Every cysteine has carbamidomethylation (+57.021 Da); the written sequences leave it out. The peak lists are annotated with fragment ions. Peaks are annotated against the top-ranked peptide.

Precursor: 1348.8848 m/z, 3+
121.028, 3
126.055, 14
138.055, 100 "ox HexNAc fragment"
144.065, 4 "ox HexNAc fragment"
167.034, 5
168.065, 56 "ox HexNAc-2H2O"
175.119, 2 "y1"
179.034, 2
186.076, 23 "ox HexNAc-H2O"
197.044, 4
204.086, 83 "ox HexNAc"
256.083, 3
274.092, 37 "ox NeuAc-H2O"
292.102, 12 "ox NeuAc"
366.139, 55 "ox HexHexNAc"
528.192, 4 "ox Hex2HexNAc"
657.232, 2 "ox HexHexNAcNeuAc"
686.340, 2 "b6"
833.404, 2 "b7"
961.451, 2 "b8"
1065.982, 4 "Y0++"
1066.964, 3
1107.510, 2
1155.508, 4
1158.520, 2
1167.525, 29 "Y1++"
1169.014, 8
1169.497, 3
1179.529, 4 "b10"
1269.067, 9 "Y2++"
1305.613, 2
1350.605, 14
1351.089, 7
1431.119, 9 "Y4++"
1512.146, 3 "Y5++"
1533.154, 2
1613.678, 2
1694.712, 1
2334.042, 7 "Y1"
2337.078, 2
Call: AVEEKEFQSMPN(HexNAc4Hex5NeuAc1)CTSAFR [highly likely]
Modified residues: an N-glycan of composition HexNAc4Hex5NeuAc1 on N12 | Calculated mass: 4043.6281 Da | Matched intensity: 85% | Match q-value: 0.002 | Stretches of unproven order: A1-E6, S9-M10, P11-F17

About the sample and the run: Source species: Dicentrarchus labrax. The sample: material: blood serum. Proteins were digested with trypsin. Instrument of acquisition: Orbitrap Exploris 480.